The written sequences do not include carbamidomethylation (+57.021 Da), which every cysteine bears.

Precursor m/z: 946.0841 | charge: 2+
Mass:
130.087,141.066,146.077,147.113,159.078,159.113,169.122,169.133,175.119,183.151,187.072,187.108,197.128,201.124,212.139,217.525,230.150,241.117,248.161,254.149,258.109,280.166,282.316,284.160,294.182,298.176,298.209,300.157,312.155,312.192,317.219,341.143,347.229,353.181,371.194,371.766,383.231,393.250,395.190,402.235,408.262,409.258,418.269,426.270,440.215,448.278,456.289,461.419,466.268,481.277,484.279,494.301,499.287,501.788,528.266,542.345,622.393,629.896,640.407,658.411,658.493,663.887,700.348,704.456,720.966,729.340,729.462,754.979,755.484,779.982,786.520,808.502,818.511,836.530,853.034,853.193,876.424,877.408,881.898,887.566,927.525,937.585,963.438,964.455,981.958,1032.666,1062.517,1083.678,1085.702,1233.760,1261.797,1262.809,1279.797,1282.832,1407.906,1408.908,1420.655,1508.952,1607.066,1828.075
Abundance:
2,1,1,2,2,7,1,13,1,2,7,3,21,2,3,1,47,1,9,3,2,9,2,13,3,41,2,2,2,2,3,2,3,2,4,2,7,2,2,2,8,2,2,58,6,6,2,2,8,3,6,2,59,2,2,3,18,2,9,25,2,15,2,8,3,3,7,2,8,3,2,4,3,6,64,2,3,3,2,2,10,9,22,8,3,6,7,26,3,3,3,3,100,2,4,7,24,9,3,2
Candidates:
1) SVPVTKPVPVTKPITVTK | confident
Mods: none | Molecular formula: C88H155N21O24 | Theoretical neutral mass: 1890.1554 Da | Share of listed intensity explained: 65% | Bonds covered: 13 of 17
What each peak is:
mz,ion
147.113,y1
248.161,y2
347.229,y3
448.278,y4
658.411,y6
786.520,y7
887.566,y8
1083.678,y10
542.345,y10(2+)
1279.797,y12
640.407,y12(2+)
1407.906,y13
704.456,y13(2+)
1508.952,y14
754.979,y14(2+)
853.034,y16(2+)
187.108,b2
284.160,b3
383.231,b4
484.279,b5
808.502,b8
1233.760,b12
130.087,y1-NH3
230.150,y2-H2O
1261.797,y12-H2O
466.268,b5-H2O
494.301,b10-NH3(2+)
159.113,a2
937.585,parent-NH3(2+)
169.133,internal-VP-CO
197.128,internal-VP
201.124,internal-VT
280.166,internal-PVT-H2O
294.182,internal-PVP
298.176,internal-PVT
312.192,internal-PIT
393.250,internal-PVPV
426.270,internal-PVTK
622.393,internal-PVTKPV
1262.809,y12-H2O 13C

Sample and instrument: Origin (species): Homo sapiens. Sample details: method: label-free. Digestion: trypsin. The fragments were produced by HCD.